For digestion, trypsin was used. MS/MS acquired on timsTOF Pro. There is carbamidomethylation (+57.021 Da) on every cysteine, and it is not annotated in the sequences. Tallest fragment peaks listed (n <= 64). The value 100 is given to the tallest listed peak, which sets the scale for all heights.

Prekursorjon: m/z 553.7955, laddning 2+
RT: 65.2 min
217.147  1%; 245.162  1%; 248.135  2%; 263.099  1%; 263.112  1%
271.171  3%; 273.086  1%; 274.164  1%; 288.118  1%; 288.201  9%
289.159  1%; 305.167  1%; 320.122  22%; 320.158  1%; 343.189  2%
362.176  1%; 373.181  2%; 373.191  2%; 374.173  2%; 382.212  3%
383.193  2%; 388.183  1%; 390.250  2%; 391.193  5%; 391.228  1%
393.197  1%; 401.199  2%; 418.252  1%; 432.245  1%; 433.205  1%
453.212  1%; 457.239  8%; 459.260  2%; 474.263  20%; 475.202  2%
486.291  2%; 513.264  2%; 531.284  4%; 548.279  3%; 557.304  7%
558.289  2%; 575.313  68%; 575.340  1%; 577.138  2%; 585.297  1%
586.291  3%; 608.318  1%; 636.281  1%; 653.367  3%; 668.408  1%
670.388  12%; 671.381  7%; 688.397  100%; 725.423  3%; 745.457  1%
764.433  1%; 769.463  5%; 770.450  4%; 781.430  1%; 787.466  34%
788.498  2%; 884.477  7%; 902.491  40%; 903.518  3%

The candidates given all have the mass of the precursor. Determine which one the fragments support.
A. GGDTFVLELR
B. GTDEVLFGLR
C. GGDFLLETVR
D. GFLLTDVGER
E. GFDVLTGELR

Selected: E, GFDVLTGELR.

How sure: 99%
Assignments: 288.201 -> y2, 474.263 -> y4, 575.313 -> y5, 688.397 -> y6, 787.466 -> y7, 902.491 -> y8, 320.122 -> b3, 457.239 -> y4-NH3, 557.304 -> y5-H2O, 558.289 -> y5-NH3, 670.388 -> y6-H2O, 671.381 -> y6-NH3, 769.463 -> y7-H2O, 770.450 -> y7-NH3, 884.477 -> y8-H2O, 288.118 -> internal TGE, 401.199 -> internal LTGE